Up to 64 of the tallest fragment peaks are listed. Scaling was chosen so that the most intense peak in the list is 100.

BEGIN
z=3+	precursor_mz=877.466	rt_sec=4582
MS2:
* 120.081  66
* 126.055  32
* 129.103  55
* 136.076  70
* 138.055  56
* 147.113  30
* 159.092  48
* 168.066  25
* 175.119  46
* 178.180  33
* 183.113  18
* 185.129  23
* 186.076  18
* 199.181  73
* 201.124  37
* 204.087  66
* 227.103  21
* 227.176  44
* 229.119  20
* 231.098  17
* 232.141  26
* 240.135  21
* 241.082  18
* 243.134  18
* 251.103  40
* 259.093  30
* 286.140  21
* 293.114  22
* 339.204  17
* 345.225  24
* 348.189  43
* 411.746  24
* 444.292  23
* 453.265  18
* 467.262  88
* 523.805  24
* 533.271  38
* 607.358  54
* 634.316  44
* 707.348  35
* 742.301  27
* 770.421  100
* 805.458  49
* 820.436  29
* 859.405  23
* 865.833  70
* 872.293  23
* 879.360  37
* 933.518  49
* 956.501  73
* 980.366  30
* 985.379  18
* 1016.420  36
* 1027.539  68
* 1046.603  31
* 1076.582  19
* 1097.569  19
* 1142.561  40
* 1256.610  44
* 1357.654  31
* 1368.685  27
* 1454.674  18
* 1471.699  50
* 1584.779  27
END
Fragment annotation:
Imm-F: 120.081
Imm-Y: 136.076
y1+: 175.119
y2+: 232.141
b6+: 707.348
b7+: 820.436
b8+: 933.518
b9+: 1046.603
y15+: 1584.779
Putative peptide: M(+15.99)DFLLALLLGSSLYLQAAAEFDGR (weak)

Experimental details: Recorded for this sample: organism: Mus musculus; material: brain; treatment: hexosaminidase. Proteolysis was carried out with trypsin. The fragmentation method was HCD, and the measurements were made on Orbitrap Fusion Lumos.